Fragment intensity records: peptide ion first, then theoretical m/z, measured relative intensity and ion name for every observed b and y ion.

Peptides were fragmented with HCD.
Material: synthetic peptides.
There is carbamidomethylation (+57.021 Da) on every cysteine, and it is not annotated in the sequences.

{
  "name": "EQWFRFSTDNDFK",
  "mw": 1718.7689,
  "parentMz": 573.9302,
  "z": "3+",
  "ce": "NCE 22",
  "productMz": [147.113,258.108,294.181,319.643,370.167,409.208,413.682,444.188,447.716,487.217,523.251,565.267,638.278,638.801,731.841,739.326,747.357,787.339,795.870,826.358,973.426],
  "I": [3,10,16,1,4,1,1,1,1,1,4,52,8,60,100,18,1,2,1,9,3],
  "assignment": ["y1","b2","y2","y5++","y6++","y3","y7++","b3","b6++","y8++","y4","y9++","y5","y10++","y11++","y6","b5","b12++","y12++","y7","y8"]
}

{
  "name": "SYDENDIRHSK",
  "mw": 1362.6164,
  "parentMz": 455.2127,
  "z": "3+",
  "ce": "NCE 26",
  "productMz": [147.113,251.103,320.698,435.233,499.754,557.268,638.799],
  "I": [5,7,8,6,12,100,13],
  "assignment": ["y1","b2","y5++","y7++","y8++","y9++","y10++"]
}

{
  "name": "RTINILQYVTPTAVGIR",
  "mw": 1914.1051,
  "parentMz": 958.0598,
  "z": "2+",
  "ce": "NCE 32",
  "productMz": [175.119,288.203,345.224,371.240,444.293,485.283,501.790,515.330,551.324,598.367,601.848,711.451,713.430,814.462,814.478,839.510,913.547,1002.573,1076.610,1101.641,1202.689,1204.668,1317.753,1400.790,1430.837,1471.827,1544.880,1570.895,1627.917,1657.964,1741.001,1759.011],
  "I": [100,4,12,6,6,9,9,8,5,11,22,18,28,29,29,32,26,19,25,33,58,33,39,8,13,16,14,12,12,12,30,22],
  "assignment": ["y1","y2","y3","b3","y4","b4","b8++","y5","b9++","b5","b10++","b6","y7","b15++","y8","b7","y9","b8","y10","b9","b10","y11","y12","b12","y13","b13","y14","b14","b15","y15","b16","y16"]
}

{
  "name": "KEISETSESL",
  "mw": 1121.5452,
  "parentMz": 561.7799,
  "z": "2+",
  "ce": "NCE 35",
  "productMz": [132.102,219.134,258.145,348.177,371.229,435.209,458.261,587.304,688.351,775.383,904.426,991.458],
  "I": [65,100,9,3,21,2,7,19,19,20,32,14],
  "assignment": ["y1","y2","b2","y3","b3","y4","b4","b5","b6","b7","b8","b9"]
}

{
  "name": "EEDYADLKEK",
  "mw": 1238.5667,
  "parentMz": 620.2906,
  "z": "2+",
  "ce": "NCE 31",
  "productMz": [147.113,259.092,276.155,352.203,374.119,404.250,433.735,491.248,517.334,537.183,555.769,608.220,632.361,703.398,866.462,981.489,1093.468,1110.531],
  "I": [13,19,20,1,12,28,24,16,45,1,7,1,59,100,40,73,6,5],
  "assignment": ["y1","b2","y2","y6++","b3","y3","y7++","y8++","y4","b4","y9++","b5","y5","y6","y7","y8","b9","y9"]
}

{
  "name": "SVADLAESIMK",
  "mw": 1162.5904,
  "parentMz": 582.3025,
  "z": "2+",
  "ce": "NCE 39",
  "productMz": [147.113,187.108,258.145,278.153,373.172,391.237,478.269,607.312,678.349,791.433,906.460,977.497],
  "I": [40,100,14,44,9,15,40,29,45,27,25,64],
  "assignment": ["y1","b2","b3","y2","b4","y3","y4","y5","y6","y7","y8","y9"]
}